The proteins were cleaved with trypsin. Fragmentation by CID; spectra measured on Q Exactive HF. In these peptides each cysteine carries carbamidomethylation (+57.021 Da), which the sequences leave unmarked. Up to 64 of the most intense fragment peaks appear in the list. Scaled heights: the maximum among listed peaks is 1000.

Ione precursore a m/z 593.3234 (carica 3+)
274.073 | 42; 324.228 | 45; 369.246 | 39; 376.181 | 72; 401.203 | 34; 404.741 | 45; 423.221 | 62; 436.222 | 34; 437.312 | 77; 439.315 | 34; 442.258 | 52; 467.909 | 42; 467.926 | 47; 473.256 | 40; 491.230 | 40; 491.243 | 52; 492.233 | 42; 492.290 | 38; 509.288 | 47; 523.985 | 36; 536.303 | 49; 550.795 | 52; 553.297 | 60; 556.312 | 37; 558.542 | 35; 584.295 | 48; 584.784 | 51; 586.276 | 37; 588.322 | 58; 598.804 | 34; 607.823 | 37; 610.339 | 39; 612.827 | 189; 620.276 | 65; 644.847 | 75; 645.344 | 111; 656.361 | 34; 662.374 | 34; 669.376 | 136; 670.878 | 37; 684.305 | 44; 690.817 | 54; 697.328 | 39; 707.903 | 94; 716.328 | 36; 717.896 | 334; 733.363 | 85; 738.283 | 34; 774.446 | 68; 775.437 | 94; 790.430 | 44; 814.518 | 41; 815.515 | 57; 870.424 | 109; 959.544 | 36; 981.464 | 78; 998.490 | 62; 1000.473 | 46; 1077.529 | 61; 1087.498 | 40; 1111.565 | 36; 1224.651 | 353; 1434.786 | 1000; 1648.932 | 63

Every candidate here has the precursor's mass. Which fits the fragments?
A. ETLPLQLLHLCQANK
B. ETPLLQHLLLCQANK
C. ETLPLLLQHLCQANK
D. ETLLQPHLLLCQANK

The answer is C.

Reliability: very high
Identified fragments:
y5: 620.276
y6: 733.363
y7: 870.424
y8: 998.490
y9: 1111.565
y10: 1224.651
y10^2: 612.827
y11^2: 669.376
y12: 1434.786
y12^2: 717.896
y13^2: 774.446
y14: 1648.932
y6-17: 716.328
y8-17: 981.464
y8-17^2: 491.230
b4-18: 423.221
b5-18: 536.303
internal LPL: 324.228
internal LPLL: 437.312
internal LLQH: 492.290